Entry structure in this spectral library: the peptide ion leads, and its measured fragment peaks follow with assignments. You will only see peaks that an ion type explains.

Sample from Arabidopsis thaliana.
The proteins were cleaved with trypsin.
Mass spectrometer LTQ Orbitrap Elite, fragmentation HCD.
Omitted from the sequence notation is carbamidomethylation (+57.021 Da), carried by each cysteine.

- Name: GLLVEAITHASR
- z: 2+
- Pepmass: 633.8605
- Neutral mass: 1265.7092
Mass abundance Annotation
143.118 56 a2+
171.113 49 b2+
175.119 18 y1+
209.102 18 internal-HA
284.197 82 b3+
300.155 17 internal-VEA
333.189 22 y3+
571.294 47 y5+
684.380 31 y6+
755.415 64 y7+
884.455 100 y8+
983.530 54 y9+
1096.605 27 y10+
Estimated confidence: 0.99